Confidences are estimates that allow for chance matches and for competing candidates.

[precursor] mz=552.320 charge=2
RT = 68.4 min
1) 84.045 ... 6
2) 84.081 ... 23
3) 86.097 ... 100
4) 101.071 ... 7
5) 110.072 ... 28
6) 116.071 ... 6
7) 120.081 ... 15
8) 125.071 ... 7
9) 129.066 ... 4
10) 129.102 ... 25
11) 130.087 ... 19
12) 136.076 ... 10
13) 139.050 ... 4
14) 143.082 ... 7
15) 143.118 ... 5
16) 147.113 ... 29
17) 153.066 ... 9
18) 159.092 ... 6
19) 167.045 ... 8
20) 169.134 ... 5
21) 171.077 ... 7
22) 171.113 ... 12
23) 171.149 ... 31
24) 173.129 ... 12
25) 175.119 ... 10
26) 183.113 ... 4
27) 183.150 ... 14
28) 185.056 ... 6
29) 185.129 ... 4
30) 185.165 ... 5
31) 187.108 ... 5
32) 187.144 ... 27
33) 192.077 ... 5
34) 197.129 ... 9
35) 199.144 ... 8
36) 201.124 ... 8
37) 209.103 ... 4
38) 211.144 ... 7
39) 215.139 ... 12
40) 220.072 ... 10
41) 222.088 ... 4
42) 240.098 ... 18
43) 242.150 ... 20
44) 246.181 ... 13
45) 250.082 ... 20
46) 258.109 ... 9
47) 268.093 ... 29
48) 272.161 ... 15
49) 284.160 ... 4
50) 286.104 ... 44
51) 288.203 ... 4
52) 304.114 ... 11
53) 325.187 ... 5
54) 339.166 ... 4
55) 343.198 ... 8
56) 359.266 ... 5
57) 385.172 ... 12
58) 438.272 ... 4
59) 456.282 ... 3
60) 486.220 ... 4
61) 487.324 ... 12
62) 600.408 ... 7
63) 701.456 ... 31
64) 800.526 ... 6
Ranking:
1. SDTVQLITVK (0.65)
Measured neutral mass: 1102.625 Da
Assignments:
- 84.045: imm. Q-NH3
- 84.081: imm. K-NH3
- 86.097: imm. L/I
- 101.071: imm. Q
- 129.102: y1-H2O
- 130.087: y1-NH3
- 147.113: y1
- 185.056: b2-H2O
- 246.181: y2
- 286.104: b3-H2O
- 304.114: b3
- 385.172: b4-H2O
- 456.282: internal-QLIT
- 701.456: y6
- 800.526: y7

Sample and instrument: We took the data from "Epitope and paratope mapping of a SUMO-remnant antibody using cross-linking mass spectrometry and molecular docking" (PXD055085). Organism: Oryctolagus sp. 'Rabbit_OD'. The study characterises a rabbit SUMO-remnant antibody that enriches peptides carrying the NQTGG remnant. It uses de novo sequencing of the antibody after digestion with different proteases, and cross-linking of the antibody with NQTGG-containing peptides, to map the paratope and key residues in the complementarity-determining regions. Sample conditions: material: purified SUMO-remnant antibody; dose: 1 µg antibody; extract: AspN digest. Fragmentation method: HCD.